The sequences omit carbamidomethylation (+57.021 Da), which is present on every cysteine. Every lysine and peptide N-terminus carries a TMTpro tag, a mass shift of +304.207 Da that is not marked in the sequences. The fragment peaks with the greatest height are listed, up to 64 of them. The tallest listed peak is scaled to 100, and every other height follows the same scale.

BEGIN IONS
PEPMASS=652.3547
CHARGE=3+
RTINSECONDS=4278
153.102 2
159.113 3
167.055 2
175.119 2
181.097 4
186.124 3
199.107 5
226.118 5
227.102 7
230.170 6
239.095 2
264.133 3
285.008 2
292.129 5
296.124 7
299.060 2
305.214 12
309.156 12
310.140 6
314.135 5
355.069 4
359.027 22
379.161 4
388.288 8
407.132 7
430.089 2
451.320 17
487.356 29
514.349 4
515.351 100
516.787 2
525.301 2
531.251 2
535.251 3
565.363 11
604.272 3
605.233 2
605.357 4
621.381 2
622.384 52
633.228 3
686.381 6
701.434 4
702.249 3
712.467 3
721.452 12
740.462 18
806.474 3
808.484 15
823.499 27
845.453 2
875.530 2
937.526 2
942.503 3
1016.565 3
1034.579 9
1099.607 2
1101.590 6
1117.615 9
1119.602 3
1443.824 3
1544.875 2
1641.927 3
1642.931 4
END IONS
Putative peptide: PIPQT[Phospho]PESVGNK
Chance of being right: 0.99
Modifications: phosphorylation on T5 | Monoisotopic mass: 1954.0422 Da | Precursor error: +0.0 ppm | Explained intensity: 69% | Protein's organism: Mus musculus | Observed mass: 1954.042 Da | Residues whose order the peaks leave open: P1-I2, P3-Q4
Ions assigned:
199.11 → internal PE-CO
226.12 → internal PQ
227.10 → internal PE
296.12 → internal PES-H2O
305.21 → cleaved tag
314.14 → internal PES
407.13 → internal PQT[Phospho]
451.32 → y1
487.36 → a2
515.35 → b2
565.36 → y2
605.36 → y3-NH3
622.38 → y3
633.23 → internal PQT[Phospho]PE
712.47 → a4
721.45 → y4
740.46 → b4
808.48 → y5
823.50 → b5-H3PO4
937.53 → y6
1016.57 → y7-H2O
1034.58 → y7
1117.62 → y8-H3PO4

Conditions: The analysed material came from Mus musculus. Experimental condition: material: chondrocytes; extract: phosphopeptide enriched (Fe-NTA); fraction: 10. Peptides were produced with trypsin as the protease. Data were collected on Orbitrap Fusion Lumos.